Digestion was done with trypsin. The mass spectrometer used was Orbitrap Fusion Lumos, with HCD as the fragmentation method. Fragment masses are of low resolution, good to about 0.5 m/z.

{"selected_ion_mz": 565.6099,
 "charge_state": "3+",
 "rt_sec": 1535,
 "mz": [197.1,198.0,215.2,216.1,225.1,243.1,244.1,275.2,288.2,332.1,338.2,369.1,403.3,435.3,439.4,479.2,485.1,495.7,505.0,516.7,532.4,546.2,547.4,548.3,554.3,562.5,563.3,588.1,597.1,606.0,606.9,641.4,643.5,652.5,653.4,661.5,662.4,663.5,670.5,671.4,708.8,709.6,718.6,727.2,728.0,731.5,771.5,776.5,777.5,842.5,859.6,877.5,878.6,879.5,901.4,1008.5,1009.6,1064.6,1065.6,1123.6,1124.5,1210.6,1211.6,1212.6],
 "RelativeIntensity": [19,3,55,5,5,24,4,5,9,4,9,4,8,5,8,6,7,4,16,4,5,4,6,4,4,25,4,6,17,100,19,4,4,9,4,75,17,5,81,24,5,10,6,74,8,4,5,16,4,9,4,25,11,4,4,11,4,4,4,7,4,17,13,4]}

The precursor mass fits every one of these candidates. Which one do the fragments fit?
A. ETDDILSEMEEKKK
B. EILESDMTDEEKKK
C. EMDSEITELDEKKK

Answer: B

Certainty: confident
Peaks accounted for: 606.0 (y10^2+), 670.5 (y11^2+), 661.5 (y5), 727.2 (y12^2+), 215.2 (a2), 877.5 (y7), 562.5 (y9^2+), 243.1 (b2), 662.4 (y5 iso1), 1210.6 (y10), 597.1 (y10-H2O^2+), 505.0 (y8^2+), 776.5 (y6), 1211.6 (y10 iso1), 1008.5 (y8), 878.6 (y7 iso1), 338.2 (b3-H2O), 439.4 (y7^2+), 403.3 (y3), 1123.6 (y9), 225.1 (b2-H2O), 532.4 (y4), 275.2 (y2), 643.5 (y5-H2O), 777.5 (y6 iso1), 495.7 (y8-H2O^2+), 554.3 (b5-H2O), 1009.6 (y8 iso1), 1124.5 (y9 iso1)